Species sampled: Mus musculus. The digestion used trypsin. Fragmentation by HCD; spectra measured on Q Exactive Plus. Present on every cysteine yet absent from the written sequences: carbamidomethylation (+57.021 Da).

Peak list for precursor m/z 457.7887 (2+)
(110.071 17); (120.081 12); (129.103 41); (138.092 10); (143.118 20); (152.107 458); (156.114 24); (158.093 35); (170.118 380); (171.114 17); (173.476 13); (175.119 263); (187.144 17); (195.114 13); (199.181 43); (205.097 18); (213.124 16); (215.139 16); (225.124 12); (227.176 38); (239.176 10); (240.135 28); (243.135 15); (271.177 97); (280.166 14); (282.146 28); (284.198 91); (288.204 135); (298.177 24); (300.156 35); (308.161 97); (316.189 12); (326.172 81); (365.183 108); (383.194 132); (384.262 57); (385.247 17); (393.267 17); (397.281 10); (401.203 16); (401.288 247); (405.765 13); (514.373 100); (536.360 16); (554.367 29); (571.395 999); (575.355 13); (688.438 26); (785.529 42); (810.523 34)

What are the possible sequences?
{"EK[hydroxyisobutyryl]GLLLR": "90%"}

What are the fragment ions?
143.118  internal-GL-28
158.093  y1-17
171.114  internal-GL
175.119  y1
199.181  internal-LL-28
227.176  internal-LL
271.177  y2-17
284.198  internal-GLL
288.204  y2
316.189  a2
326.172  b2-18
383.194  b3-18
384.262  y3-17
385.247  internal-K[hydroxyisobutyryl]GL
393.267  y6^2
397.281  internal-GLLL
401.203  b3
401.288  y3
514.373  y4
554.367  y5-17
571.395  y5
785.529  y6

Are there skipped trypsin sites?
No missed sites.

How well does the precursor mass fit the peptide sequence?
The calculated m/z equals 457.7871; accordingly, the error equals +3.5 ppm.